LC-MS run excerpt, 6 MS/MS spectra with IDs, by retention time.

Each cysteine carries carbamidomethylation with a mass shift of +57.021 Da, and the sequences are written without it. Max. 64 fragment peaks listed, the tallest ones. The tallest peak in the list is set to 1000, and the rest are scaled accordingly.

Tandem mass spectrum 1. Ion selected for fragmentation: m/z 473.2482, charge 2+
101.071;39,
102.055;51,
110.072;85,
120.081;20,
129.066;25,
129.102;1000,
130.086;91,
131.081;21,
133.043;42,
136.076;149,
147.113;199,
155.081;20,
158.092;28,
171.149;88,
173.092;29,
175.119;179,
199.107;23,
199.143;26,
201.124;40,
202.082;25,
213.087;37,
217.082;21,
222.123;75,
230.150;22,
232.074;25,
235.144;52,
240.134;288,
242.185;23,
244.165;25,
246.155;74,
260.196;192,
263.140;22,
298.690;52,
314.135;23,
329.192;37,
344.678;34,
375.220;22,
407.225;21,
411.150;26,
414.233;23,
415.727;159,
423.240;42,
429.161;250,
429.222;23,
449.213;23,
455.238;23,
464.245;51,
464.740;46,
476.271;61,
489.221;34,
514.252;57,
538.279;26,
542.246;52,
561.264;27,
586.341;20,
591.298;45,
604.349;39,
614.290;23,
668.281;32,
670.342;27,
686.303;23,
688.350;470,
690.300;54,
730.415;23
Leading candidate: EKPDTDIK (0.99)
Calculated monoisotopic mass: 944.4815 Da
Error: +0.4 ppm
Explained intensity: 60%
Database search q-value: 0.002
Residues the ladder does not order: E1-K2
Labelled peaks:
  102.055 a1
  129.102 y1-H2O
  130.086 y1-NH3
  147.113 y1
  230.150 a2
  240.134 b2-H2O
  242.185 y2-H2O
  260.196 y2
  314.135 int(PDT)
  344.678 y6++
  375.220 y3
  429.161 int(PDTD)
  464.245 p-H2O++
  476.271 y4
  542.246 int(PDTDI)
  591.298 y5
  668.281 b6-H2O
  670.342 y6-H2O
  686.303 b6
  688.350 y6

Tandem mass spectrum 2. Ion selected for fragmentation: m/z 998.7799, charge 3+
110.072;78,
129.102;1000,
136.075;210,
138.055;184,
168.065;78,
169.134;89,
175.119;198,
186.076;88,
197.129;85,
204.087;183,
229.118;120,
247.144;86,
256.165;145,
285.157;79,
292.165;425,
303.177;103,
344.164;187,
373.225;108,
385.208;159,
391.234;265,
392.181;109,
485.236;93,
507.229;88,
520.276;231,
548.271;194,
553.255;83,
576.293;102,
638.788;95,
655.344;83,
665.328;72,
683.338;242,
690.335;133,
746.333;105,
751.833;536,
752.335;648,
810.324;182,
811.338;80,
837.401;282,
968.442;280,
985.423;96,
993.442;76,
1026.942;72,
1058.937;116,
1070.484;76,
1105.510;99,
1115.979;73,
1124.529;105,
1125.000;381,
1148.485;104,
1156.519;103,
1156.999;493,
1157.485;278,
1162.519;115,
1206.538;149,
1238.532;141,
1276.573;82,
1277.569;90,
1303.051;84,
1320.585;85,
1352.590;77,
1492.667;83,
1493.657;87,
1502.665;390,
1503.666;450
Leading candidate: YKVEYPVM[+15.9949]YSTDPENGHMFNCIQR (0.99)
Calculated monoisotopic mass: 2993.3146 Da
Error: +1.1 ppm
Explained intensity: 49%
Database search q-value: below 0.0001
Residues the ladder does not order: Y1-K2, P6-D12, P13-N15, C21-I22
Labelled peaks:
  110.072 H immonium
  136.075 Y immonium
  175.119 y1
  292.165 b2
  303.177 y2
  344.164 int(PVM[+15.9949])
  373.225 b3-H2O
  391.234 b3
  392.181 int(VEY)
  507.229 int(YPVM[+15.9949])
  520.276 b4
  553.255 y8++
  576.293 y4
  655.344 a5
  665.328 b5-H2O
  683.338 b5
  690.335 y5
  751.833 y12++
  752.335 y12++ isotope
  837.401 y6
  968.442 y7
  1105.510 y8
  1162.519 y9
  1492.667 b12
  1502.665 y12
  1503.666 y12 isotope

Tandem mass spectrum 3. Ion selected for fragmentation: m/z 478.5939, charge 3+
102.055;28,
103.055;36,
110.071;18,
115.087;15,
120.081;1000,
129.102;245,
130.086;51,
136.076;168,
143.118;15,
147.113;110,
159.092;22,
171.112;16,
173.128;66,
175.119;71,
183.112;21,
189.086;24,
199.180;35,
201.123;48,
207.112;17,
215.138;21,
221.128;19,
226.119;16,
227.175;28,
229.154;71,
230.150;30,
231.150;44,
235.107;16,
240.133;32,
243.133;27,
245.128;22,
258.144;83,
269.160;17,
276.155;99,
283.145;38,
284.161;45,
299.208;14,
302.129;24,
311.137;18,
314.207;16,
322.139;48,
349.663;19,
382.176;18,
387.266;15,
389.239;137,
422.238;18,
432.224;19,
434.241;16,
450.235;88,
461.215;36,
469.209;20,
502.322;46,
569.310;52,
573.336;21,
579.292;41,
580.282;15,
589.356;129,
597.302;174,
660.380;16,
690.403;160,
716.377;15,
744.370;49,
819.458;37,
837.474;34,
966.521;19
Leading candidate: KSAYFFTSIIEK (0.99)
Calculated monoisotopic mass: 1432.7602 Da
Error: -0.2 ppm
Explained intensity: 84%
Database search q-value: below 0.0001
Residues the ladder does not order: K1-Y4
Labelled peaks:
  102.055 E immonium
  120.081 F immonium
  129.102 y1-H2O
  130.086 y1-NH3
  136.076 Y immonium
  147.113 y1
  173.128 int(SI-CO)
  183.112 int(SI-H2O)
  189.086 int(TS)
  199.180 int(II-CO)
  201.123 int(SI)
  207.112 int(AY-CO)
  215.138 int(IE-CO)
  227.175 int(II)
  235.107 int(AY)
  243.133 int(IE)
  258.144 y2-H2O
  269.160 b3-H2O
  276.155 y2
  283.145 int(YF-CO)
  311.137 int(YF)
  314.207 int(SII)
  322.139 int(SAY)
  382.176 int(AYF)
  389.239 y3
  422.238 a4
  432.224 b4-H2O
  450.235 b4
  469.209 int(SAYF)
  502.322 y4
  569.310 a5
  579.292 b5-H2O
  580.282 b5-NH3
  589.356 y5
  597.302 b5
  690.403 y6
  716.377 a6
  744.370 b6
  819.458 y7-H2O
  837.474 y7
  966.521 y8-H2O

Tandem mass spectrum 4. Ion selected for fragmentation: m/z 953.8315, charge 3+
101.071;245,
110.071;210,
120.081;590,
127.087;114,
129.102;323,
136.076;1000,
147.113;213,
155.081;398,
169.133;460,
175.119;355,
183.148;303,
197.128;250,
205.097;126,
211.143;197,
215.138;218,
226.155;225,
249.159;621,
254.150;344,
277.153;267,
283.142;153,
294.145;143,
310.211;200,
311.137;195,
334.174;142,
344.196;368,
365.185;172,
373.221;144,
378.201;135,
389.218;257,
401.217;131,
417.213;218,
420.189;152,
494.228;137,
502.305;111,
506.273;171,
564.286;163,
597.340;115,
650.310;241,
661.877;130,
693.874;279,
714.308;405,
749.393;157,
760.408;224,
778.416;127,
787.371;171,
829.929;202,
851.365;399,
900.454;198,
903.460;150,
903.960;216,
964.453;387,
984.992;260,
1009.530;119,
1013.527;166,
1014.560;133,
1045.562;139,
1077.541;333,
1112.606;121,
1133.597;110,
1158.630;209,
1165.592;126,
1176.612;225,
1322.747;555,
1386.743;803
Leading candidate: IYGPVFTLYFGSQPIVILHGYEAM[+15.9949]K (0.99)
Calculated monoisotopic mass: 2858.4717 Da
Error: +0.3 ppm
Explained intensity: 86%
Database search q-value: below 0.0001
Residues the ladder does not order: I1-Y2, P4-V5, F6-T7, G11-Q13, P14-I15, G20-Y21
Labelled peaks:
  101.071 Q immonium
  110.071 H immonium
  120.081 F immonium
  127.087 int(GP-CO)
  129.102 y1-H2O
  136.076 Y immonium
  147.113 y1
  155.081 int(GP)
  169.133 int(PV-CO)
  183.148 int(PI-CO)
  197.128 int(PV)
  205.097 int(FG)
  211.143 int(PI)
  215.138 int(TL)
  249.159 a2
  254.150 int(GPV)
  277.153 b2
  283.142 int(YF-CO)
  294.145 y2
  310.211 int(PIV)
  311.137 int(YF)
  334.174 b3
  344.196 int(PVF)
  365.185 y3
  378.201 int(TLY)
  401.217 int(GPVF)
  417.213 int(YGPV)
  420.189 int(FGSQ)
  494.228 y4
  650.310 y6-CH4SO
  661.877 y12-CH4SO++
  693.874 y12++
  714.308 y6
  749.393 y13-NH3++
  760.408 b7-H2O
  778.416 b7
  787.371 y7-CH4SO
  829.929 y15++
  851.365 y7
  900.454 y8-CH4SO
  903.460 y16++
  903.960 y16++ isotope
  964.453 y8
  984.992 y17++
  1077.541 y9
  1112.606 y10-CH4SO
  1133.597 y20-CH4SO++
  1165.592 y20++
  1176.612 y10
  1322.747 y12-CH4SO
  1386.743 y12

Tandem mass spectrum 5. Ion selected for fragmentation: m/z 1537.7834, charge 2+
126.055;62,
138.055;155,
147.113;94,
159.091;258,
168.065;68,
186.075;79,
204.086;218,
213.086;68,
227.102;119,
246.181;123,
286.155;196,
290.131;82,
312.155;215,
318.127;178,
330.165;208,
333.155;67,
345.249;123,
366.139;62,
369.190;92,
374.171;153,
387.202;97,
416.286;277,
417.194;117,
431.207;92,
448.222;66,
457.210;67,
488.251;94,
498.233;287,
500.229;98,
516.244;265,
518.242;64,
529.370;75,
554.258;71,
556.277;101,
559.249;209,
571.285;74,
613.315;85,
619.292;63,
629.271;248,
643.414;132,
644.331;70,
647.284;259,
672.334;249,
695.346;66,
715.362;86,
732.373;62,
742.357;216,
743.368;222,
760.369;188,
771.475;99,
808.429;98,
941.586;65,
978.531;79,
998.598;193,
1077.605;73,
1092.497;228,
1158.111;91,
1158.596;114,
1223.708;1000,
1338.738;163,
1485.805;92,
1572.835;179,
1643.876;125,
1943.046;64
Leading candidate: ETVWMLPEFGQLASFDPQGGLQNIAVVK (0.99)
Calculated monoisotopic mass: 3073.5583 Da
Error: -2.0 ppm
Explained intensity: 74%
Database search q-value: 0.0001
Residues the ladder does not order: E1-V3, P7-L12, P17-Q18, G20-L21
Labelled peaks:
  147.113 y1
  159.091 W immonium
  213.086 b2-H2O
  227.102 int(PE)
  246.181 y2
  286.155 int(VW)
  290.131 int(WM-CO)
  312.155 b3-H2O
  318.127 int(WM)
  330.165 b3
  333.155 int(FGQ)
  345.249 y3
  369.190 int(TVW-H2O)
  374.171 int(PEF)
  387.202 int(TVW)
  416.286 y4
  417.194 int(VWM)
  488.251 a4
  498.233 b4-H2O
  516.244 b4
  518.242 int(TVWM)
  529.370 y5
  559.249 int(PEFGQ)
  619.292 a5
  629.271 b5-H2O
  643.414 y6
  647.284 b5
  672.334 int(PEFGQL)
  732.373 a6
  742.357 b6-H2O
  760.369 b6
  771.475 y7
  941.586 y9
  998.598 y10
  1158.111 y22++
  1223.708 y12
  1338.738 y13
  1485.805 y14
  1572.835 y15
  1643.876 y16

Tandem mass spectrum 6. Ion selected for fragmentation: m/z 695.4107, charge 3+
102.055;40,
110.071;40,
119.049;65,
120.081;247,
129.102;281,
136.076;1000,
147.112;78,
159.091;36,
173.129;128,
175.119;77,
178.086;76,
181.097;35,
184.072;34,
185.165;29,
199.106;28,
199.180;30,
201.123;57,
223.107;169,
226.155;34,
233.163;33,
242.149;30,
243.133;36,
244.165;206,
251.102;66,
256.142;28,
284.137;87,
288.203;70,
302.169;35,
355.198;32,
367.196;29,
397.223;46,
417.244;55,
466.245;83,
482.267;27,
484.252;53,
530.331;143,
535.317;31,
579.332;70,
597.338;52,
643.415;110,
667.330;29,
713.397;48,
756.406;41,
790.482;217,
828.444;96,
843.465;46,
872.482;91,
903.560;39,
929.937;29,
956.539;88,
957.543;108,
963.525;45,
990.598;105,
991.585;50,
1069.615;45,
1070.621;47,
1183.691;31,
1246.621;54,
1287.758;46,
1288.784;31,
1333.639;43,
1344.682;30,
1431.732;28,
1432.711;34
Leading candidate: SLPWISIPTVSLFLLELR (0.99)
Calculated monoisotopic mass: 2083.2081 Da
Error: +1.0 ppm
Explained intensity: 32%
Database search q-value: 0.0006
Residues the ladder does not order: S1-L2, P3-W4, S6-I7, P8-V10
Labelled peaks:
  102.055 E immonium
  120.081 F immonium
  159.091 W immonium
  173.129 a2
  175.119 y1
  201.123 b2
  288.203 y2
  397.223 int(LPW)
  417.244 y3
  466.245 b4-H2O
  484.252 b4
  530.331 y4
  579.332 b5-H2O
  597.338 b5
  643.415 y5
  790.482 y6
  903.560 y7
  990.598 y8
  1287.758 y11

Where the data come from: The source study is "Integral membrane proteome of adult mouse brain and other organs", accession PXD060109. Sampled organism(s): Mus musculus. Sample conditions: genotype: wild type; material: intestine; extract: integral membrane fraction (carbonate-extracted); time: adult. Digestion: trypsin.